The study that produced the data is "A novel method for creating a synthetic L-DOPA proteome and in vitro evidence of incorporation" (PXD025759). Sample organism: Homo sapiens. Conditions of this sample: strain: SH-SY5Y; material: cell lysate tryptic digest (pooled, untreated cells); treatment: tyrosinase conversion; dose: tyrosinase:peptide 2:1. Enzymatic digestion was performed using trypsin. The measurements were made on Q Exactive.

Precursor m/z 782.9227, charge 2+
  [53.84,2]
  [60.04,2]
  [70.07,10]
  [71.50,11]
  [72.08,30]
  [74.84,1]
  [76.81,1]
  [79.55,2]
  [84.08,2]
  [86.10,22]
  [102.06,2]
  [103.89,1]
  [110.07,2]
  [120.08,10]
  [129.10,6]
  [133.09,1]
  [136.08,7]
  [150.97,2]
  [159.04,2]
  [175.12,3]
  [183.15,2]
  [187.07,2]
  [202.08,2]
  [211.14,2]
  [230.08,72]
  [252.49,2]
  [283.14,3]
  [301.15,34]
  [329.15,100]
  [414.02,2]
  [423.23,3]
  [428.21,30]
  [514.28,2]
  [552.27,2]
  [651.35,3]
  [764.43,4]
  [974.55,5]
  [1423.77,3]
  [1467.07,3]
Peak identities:
175.12  y1 +R
423.23  y3 +FT
552.27  y4 +E
651.35  y5 +V
764.43  y6 +L
159.04  b1 +[+43.0058]-D
230.08  b2 +A
329.15  b3 +V
428.21  b4 +V
202.08  a2
301.15  a3
183.15  int. PI-CO
211.14  int. PI
70.07  imm P
72.08  imm V
86.10  imm L/I
102.06  imm E
120.08  imm F
136.08  imm Y
Interpretation: [+43.0058]-DAVVYPILVEFTR
Estimated confidence: 0.90
Close rivals: nothing close
Monoisotopic mass: 1563.8297 Da; Mass error: +0.7 ppm; Matched intensity: 86%; Backbone bonds with an ion: 9 of 12; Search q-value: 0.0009; Residues whose order the peaks leave open: Y5-I7, F11-T12